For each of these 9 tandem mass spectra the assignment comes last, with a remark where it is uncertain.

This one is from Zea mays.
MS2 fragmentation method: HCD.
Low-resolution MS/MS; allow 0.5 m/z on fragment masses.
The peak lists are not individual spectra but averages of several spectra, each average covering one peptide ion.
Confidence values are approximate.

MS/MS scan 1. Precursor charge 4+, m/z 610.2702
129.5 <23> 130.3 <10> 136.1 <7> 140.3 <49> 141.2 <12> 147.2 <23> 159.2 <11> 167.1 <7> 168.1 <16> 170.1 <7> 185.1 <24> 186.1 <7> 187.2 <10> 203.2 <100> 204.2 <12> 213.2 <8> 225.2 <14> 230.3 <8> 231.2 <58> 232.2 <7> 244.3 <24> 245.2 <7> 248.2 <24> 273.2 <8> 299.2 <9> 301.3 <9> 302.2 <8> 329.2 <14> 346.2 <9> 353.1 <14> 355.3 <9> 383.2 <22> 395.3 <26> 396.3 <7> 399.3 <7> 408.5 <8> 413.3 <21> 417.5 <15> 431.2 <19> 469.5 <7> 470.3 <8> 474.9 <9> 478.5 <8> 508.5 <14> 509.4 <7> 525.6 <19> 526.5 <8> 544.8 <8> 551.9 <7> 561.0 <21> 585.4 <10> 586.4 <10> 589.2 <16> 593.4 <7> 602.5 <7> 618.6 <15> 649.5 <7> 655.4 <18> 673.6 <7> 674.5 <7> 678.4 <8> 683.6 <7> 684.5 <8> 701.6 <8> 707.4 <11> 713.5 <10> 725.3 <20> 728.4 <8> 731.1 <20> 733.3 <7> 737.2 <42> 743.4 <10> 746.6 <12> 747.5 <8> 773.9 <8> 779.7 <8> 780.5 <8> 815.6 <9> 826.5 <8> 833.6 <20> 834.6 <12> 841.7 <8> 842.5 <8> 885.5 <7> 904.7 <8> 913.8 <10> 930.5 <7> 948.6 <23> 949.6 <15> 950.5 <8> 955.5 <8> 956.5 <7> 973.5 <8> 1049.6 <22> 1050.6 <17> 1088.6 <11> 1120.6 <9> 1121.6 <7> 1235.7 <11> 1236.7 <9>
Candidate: TEASSHSDGTTEDATDSHTLFTK
ID confidence: almost certain
Labelled peaks: 147.2 -> y1 +K, 248.2 -> y2 +T, 395.3 -> y3 +F, 508.5 -> y4 +L, 746.6 -> y6 +HT, 833.6 -> y7 +S, 417.5 -> y7++, 948.6 -> y8 +D, 474.9 -> y8++, 1049.6 -> y9 +T, 525.6 -> y9++, 1120.6 -> y10 +A, 561.0 -> y10++, 1235.7 -> y11 +D, 618.6 -> y11++, 913.8 -> y17++, 231.2 -> b2 +TE, 973.5 -> b10, 602.5 -> b12++ +TE, 230.3 -> y2-H2O, 728.4 -> y6-H2O, 815.6 -> y7-H2O, 930.5 -> y8-H2O, 213.2 -> b2-H2O, 955.5 -> b10-H2O, 593.4 -> b12-H2O++, 203.2 -> a2, 585.4 -> a6, 396.3 -> y3 iso1, 747.5 -> y6 iso1, 834.6 -> y7 iso1, 949.6 -> y8 iso1, 1050.6 -> y9 iso1, 1121.6 -> y10 iso1, 1236.7 -> y11 iso1

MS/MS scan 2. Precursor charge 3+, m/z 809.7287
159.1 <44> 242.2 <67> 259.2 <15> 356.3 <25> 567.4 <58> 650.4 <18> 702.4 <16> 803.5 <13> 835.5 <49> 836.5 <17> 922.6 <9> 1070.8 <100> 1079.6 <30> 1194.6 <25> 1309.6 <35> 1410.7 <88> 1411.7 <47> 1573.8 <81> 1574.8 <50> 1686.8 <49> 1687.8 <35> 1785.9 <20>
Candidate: SSLPSGIVLYTDDDEWSTWKK
ID confidence: highly likely
Labelled peaks: 835.5 -> y6, 1079.6 -> y8 +DE, 1194.6 -> y9 +D, 1309.6 -> y10 +D, 1410.7 -> y11 +T, 1573.8 -> y12 +Y, 1686.8 -> y13 +L, 1785.9 -> y14 +V, 1070.8 -> y18++, 803.5 -> parent-H2O+++, 159.1 -> immonium W, 836.5 -> y6 iso1, 1411.7 -> y11 iso1, 1574.8 -> y12 iso1, 1687.8 -> y13 iso1

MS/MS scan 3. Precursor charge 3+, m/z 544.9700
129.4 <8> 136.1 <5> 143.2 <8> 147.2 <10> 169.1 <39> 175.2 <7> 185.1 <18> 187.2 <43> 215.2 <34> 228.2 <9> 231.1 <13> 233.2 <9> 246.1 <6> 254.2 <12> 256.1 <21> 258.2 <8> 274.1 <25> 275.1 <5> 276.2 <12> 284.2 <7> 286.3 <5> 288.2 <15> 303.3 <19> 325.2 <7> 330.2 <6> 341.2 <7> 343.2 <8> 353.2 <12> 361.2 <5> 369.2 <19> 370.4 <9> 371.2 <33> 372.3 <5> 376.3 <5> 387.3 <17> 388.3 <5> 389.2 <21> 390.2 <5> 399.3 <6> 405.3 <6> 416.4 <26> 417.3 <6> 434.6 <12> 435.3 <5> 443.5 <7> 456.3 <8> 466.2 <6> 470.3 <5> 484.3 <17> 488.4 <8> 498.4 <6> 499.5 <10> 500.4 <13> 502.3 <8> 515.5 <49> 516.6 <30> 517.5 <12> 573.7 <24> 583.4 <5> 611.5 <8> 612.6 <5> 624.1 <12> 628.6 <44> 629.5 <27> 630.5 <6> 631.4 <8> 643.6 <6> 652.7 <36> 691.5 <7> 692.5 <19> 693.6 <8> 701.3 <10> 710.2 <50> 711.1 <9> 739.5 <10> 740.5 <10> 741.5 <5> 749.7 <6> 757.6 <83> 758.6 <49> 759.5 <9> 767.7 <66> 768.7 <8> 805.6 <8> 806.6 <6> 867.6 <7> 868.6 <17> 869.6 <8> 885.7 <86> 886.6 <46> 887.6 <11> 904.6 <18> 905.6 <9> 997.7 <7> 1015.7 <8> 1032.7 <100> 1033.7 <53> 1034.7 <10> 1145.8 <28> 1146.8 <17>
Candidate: VDDGTLFQEIVLRK
ID confidence: almost certain
Labelled peaks: 147.2 -> y1 +K, 303.3 -> y2 +R, 416.4 -> y3 +L, 515.5 -> y4 +V, 628.6 -> y5 +I, 757.6 -> y6 +E, 885.7 -> y7 +Q, 443.5 -> y7++, 1032.7 -> y8 +F, 1145.8 -> y9 +L, 573.7 -> y9++, 624.1 -> y10++ +T, 652.7 -> y11++ +G, 710.2 -> y12++ +D, 767.7 -> y13++ +D, 215.2 -> b2 +VD, 330.2 -> b3 +D, 387.3 -> b4 +G, 286.3 -> y2-NH3, 498.4 -> y4-NH3, 611.5 -> y5-NH3, 739.5 -> y6-H2O, 867.6 -> y7-H2O, 868.6 -> y7-NH3, 434.6 -> y7-H2O++, 1015.7 -> y8-NH3, 369.2 -> b4-H2O, 470.3 -> b5-H2O, 583.4 -> b6-H2O, 187.2 -> a2, 388.3 -> b4 iso1, 417.3 -> y3 iso1, 758.6 -> y6 iso1, 869.6 -> y7-NH3 iso1, 886.6 -> y7 iso1, 1033.7 -> y8 iso1, 1146.8 -> y9 iso1

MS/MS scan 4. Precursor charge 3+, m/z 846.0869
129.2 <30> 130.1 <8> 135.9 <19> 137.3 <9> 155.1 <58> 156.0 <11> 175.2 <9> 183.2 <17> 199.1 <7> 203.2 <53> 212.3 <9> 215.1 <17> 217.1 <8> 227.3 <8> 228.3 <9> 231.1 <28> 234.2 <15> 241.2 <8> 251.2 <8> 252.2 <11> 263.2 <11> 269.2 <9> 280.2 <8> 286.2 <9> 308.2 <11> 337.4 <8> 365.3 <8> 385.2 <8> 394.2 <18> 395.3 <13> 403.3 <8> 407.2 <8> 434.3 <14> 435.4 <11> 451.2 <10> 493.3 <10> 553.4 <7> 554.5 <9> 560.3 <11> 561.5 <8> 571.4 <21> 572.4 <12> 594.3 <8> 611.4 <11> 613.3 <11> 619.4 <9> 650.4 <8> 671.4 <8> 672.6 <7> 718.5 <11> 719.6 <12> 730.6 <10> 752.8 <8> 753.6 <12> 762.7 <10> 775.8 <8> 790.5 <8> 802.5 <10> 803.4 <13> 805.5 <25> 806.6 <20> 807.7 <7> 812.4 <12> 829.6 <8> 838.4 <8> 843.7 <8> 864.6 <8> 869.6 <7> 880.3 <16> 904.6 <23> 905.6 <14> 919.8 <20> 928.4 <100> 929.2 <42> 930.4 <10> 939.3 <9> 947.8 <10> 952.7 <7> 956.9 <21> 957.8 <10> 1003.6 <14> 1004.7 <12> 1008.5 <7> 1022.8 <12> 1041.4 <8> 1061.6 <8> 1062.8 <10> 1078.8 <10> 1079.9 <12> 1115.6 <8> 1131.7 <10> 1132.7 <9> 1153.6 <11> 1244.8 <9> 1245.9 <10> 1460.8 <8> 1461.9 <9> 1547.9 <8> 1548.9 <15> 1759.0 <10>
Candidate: VMFDMGPPISSELQ[+0.9840]VVSFHTVSK
ID confidence: almost certain
Labelled peaks: 234.2 -> y2 +SK, 434.3 -> y4 +TV, 571.4 -> y5 +H, 286.2 -> y5++, 718.5 -> y6 +F, 805.5 -> y7 +S, 403.3 -> y7++, 904.6 -> y8 +V, 1003.6 -> y9 +V, 1132.7 -> y10 +Q[+0.9840], 1245.9 -> y11 +L, 1461.9 -> y13 +SE, 1548.9 -> y14 +S, 1759.0 -> y16 +PI, 880.3 -> y16++, 928.4 -> y17++ +P, 1022.8 -> y19++ +MG, 1153.6 -> y21++ +FD, 231.1 -> b2 +VM, 493.3 -> b4 +FD, 129.2 -> y1-H2O, 553.4 -> y5-H2O, 1115.6 -> y10-NH3, 203.2 -> a2, 905.6 -> y8 iso1, 1004.7 -> y9 iso1

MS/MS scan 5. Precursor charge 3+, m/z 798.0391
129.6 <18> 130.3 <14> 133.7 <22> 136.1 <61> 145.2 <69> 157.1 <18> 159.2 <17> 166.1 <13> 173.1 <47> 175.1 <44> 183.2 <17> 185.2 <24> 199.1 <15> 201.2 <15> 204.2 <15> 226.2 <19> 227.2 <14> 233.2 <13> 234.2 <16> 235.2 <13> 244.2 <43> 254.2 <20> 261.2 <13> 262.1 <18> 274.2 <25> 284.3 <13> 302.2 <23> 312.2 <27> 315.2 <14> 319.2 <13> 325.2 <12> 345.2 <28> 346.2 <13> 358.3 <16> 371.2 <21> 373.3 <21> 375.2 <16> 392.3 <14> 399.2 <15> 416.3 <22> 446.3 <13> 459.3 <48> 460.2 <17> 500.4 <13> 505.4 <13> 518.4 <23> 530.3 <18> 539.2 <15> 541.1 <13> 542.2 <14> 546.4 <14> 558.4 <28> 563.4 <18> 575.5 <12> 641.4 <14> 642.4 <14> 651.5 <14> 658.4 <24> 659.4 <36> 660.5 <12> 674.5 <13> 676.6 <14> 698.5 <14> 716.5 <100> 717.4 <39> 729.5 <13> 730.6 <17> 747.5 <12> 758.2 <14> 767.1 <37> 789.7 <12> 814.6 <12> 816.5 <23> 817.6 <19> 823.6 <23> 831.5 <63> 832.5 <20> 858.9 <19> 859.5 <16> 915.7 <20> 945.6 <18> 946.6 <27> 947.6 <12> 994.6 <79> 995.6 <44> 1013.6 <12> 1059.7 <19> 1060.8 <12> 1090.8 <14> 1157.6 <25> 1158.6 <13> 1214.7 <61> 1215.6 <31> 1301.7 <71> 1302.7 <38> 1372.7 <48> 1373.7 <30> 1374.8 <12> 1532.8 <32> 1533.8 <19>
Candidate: TAENFLALC[+57.0215]ASGYYDGTVFHR
ID confidence: almost certain
Labelled peaks: 175.1 -> y1 +R, 312.2 -> y2 +H, 459.3 -> y3 +F, 558.4 -> y4 +V, 659.4 -> y5 +T, 716.5 -> y6 +G, 831.5 -> y7 +D, 994.6 -> y8 +Y, 1157.6 -> y9 +Y, 1214.7 -> y10 +G, 1301.7 -> y11 +S, 651.5 -> y11++, 1372.7 -> y12 +A, 1532.8 -> y13 +C[+57.0215], 767.1 -> y13++, 823.6 -> y14++ +L, 915.7 -> y16++ +LA, 173.1 -> b2 +TA, 302.2 -> b3 +E, 416.3 -> b4 +N, 563.4 -> b5 +F, 676.6 -> b6 +L, 747.5 -> b7 +A, 641.4 -> y5-H2O, 658.4 -> b6-H2O, 729.5 -> b7-H2O, 145.2 -> a2, 274.2 -> a3, 546.4 -> b10++ or b5-NH3, 642.4 -> y5-NH3 or y11-H2O++, 136.1 -> immonium Y, 460.2 -> y3 iso1, 660.5 -> y5 iso1, 717.4 -> y6 iso1, 832.5 -> y7 iso1, 995.6 -> y8 iso1, 1158.6 -> y9 iso1, 1215.6 -> y10 iso1, 1302.7 -> y11 iso1, 1373.7 -> y12 iso1, 1533.8 -> y13 iso1

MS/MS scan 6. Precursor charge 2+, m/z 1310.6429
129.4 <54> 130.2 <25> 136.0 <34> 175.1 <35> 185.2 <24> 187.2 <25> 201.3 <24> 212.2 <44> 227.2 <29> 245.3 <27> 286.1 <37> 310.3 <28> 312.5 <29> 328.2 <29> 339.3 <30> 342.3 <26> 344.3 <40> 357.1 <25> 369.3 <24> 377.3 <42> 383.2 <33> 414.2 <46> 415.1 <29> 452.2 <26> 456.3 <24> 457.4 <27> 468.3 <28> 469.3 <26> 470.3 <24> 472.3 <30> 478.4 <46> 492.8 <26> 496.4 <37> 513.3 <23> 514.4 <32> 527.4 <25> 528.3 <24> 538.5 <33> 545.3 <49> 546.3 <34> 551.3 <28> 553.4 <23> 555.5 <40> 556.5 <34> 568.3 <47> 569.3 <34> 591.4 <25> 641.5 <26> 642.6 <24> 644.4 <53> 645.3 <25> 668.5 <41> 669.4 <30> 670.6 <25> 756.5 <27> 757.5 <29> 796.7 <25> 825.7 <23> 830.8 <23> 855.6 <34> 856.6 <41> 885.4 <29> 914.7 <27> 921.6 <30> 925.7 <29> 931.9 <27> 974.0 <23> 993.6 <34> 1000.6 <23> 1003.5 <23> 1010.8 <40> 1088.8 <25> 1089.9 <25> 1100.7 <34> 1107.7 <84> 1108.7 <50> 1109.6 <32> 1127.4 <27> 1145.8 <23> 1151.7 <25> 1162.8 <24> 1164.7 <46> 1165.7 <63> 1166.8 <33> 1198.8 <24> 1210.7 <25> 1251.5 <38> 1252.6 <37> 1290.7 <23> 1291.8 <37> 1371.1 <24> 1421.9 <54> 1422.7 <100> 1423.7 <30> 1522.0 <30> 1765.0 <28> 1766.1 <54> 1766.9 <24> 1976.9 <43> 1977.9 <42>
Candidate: VN[+0.9840]GLQMPNPFVIGSGPPGTN[+0.9840]YTVMK
ID confidence: more likely than not
Other possibilities: VN[+0.9840]GLQMPN[+0.9840]PFVIGSGPPGTNYTVMK (less likely)
The site of the modification is ambiguous.
Labelled peaks (top candidate): 377.3 -> y3 +VMK, 478.4 -> y4 +T, 641.5 -> y5 +Y, 756.5 -> y6 +N[+0.9840], 914.7 -> y8 +GT, 1165.7 -> y11 +GPP, 1252.6 -> y12 +S, 1422.7 -> y14 +IG, 1522.0 -> y15 +V, 1766.1 -> y17 +PF, 1976.9 -> y19 +PN, 513.3 -> b5, 644.4 -> b6 +M, 855.6 -> b8 +PN, 1198.8 -> b11 +PFV, 496.4 -> b5-NH3, 187.2 -> a2, 136.0 -> immonium Y, 645.3 -> b6 iso1, 1166.8 -> y11 iso1, 1423.7 -> y14 iso1, 1977.9 -> y19 iso1

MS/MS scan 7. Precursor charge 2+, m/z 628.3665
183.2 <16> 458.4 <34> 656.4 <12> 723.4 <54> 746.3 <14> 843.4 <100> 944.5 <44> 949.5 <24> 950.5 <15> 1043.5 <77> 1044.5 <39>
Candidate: VIVTPEEVITR
ID confidence: highly likely
Labelled peaks: 746.3 -> y6, 843.4 -> y7 +P, 944.5 -> y8 +T, 1043.5 -> y9 +V, 1044.5 -> y9 iso1

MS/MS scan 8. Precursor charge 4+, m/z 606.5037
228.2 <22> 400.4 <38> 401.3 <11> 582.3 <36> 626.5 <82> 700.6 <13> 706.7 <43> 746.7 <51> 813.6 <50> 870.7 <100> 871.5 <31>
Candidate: TAEM[+15.9949]HNVDSDNDKDKEHVS[+79.9663]R
ID confidence: less likely
Other possibilities: TAEM[+15.9949]HNVDS[+79.9663]DNDKDKEHVSR (less likely)
The site of the modification is ambiguous.
Labelled peaks (top candidate): 700.6 -> b6, 400.4 -> b7++ +V, 870.7 -> y15-H3PO4++, 626.5 -> y16-H3PO4+++, 582.3 -> parent-H3PO4++++

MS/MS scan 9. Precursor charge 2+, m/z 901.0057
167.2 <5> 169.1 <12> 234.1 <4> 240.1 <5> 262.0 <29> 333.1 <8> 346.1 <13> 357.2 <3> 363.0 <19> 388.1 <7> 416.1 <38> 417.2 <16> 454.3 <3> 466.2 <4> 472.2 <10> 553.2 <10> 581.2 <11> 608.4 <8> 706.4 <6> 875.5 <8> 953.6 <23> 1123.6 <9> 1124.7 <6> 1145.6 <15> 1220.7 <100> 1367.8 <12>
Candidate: TC[+57.0215]TAFPAVKPVLVAAGAK
ID confidence: highly likely
Labelled peaks: 346.1 -> y4, 417.2 -> y5 +A, 953.6 -> y10, 1123.6 -> y12 +AV, 1220.7 -> y13 +P, 1367.8 -> y14 +F, 262.0 -> b2 +TC[+57.0215], 363.0 -> b3 +T, 581.2 -> b5 +AF, 416.1 -> b4-H2O, 234.1 -> a2, 553.2 -> a5, 1124.7 -> y12 iso1